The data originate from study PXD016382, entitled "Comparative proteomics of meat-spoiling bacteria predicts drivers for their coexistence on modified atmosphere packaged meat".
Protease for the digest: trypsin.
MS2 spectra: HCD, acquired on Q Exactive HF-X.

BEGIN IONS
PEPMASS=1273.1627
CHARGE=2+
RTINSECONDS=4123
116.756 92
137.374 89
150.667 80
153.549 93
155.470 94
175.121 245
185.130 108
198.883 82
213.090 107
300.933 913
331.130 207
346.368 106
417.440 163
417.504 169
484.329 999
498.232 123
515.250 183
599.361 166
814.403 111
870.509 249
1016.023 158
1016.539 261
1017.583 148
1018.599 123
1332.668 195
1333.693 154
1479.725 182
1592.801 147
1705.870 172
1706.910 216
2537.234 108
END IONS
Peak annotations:
* 484.329 = y4+
* 870.509 = y8+
* 175.121 = y1+
* 331.130 = internal TND
* 1332.668 = y12+
* 515.250 = b5+
* 1479.725 = y13+
* 1705.870 = y15+
* 599.361 = y5+
* 1016.023 = y18++
* 1017.583 = y9+
* 1592.801 = y14+
* 498.232 = b5-NH3+
* 185.130 = b2+
* 213.090 = internal DP
Likeliest peptide: ALTNDPDILLM(+15.99)DEAFSALDPLVR
Estimated confidence: 0.99
PTMs: oxidation on M11
Calculated mass: 2544.2782 Da
Precursor mass error: +12.8 ppm
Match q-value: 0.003
Observed mass: 2544.311 Da
Residues whose order the peaks leave open: A1-L2, T3-D5, P6-I8, D12-A14, S16-L18, P20-V22